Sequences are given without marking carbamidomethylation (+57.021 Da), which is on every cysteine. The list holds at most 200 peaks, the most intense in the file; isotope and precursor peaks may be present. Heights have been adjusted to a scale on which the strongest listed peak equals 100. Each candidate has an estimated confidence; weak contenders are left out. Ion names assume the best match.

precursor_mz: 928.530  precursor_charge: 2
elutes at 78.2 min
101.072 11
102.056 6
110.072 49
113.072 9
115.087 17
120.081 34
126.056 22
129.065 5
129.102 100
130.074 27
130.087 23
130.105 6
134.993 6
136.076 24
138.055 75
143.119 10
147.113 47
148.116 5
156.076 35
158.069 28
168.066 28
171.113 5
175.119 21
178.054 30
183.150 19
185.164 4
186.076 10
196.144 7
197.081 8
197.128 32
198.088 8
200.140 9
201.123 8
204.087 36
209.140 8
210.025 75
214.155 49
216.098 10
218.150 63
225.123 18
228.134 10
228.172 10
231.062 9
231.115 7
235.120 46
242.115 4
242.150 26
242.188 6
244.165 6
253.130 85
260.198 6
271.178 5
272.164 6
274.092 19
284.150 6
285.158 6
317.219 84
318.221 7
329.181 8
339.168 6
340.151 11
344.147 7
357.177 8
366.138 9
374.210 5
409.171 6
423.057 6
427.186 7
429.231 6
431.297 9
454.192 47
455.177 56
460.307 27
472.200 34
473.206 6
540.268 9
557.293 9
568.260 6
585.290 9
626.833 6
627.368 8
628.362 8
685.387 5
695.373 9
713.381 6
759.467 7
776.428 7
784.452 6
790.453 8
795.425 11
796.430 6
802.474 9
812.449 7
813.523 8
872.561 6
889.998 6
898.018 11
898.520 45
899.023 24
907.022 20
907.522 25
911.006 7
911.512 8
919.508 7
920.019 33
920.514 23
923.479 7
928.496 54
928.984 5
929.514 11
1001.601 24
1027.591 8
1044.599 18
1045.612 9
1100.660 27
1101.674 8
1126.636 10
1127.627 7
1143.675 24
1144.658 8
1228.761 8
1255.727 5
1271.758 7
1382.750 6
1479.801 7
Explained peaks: 101.072 -> a1; 102.056 -> imm E; 129.102 -> y1-H2O; 130.087 -> y1-NH3; 130.105 -> y1-H2O M+1; 147.113 -> y1; 148.116 -> y1 M+1; 200.140 -> y2-H2O; 201.123 -> y2-NH3; 214.155 -> a2; 218.150 -> y2; 225.123 -> b2-NH3; 242.150 -> b2; 317.219 -> y3; 318.221 -> y3 M+1; 329.181 -> a3; 339.168 -> b3-H2O; 340.151 -> b3-NH3; 344.147 -> int. LDD; 357.177 -> b3; 429.231 -> int. VELS; 454.192 -> b4-H2O; 455.177 -> b4-NH3; 472.200 -> b4; 473.206 -> b4 M+1; 557.293 -> a5; 568.260 -> b5-NH3; 585.290 -> b5; 626.833 -> b11-H2O 2+; 685.387 -> a6; 695.373 -> b6-H2O; 713.381 -> b6; 784.452 -> y7-H2O; 795.425 -> b7-NH3; 796.430 -> b7-NH3 M+1; 802.474 -> y7; 812.449 -> b7; 898.520 -> y8-NH3; 919.508 -> precursor-H2O 2+; 920.019 -> precursor-NH3 2+; 920.514 -> precursor-NH3 2+ M+1; 923.479 -> b8-H2O; 1027.591 -> y9-NH3; 1044.599 -> y9; 1126.636 -> y10-NH3; 1143.675 -> y10; 1271.758 -> y11
Candidates:
* QLDDLKVELSQ[+0.9840]LRVAK, probability 98%
PTMs: deamidation on Q11 | Molecular formula: C81H142N22O27 | Monoisotopic mass: 1855.0415 Da | Intensity explained: 42% | Bond coverage: 10 of 15 | Source protein: Large ribosomal subunit protein uL29 (RPL35, P42766) | Measured neutral mass: 1855.045 Da | Order not fixed by the main ion series: Q1-L2, E8-L9, S10-R13

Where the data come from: Taxonomy: Homo sapiens. Experimental condition: material: colon tissue; method: LC-MS/MS, Q Exactive HF. The enzyme used for digestion was trypsin. The spectra were recorded with HCD fragmentation.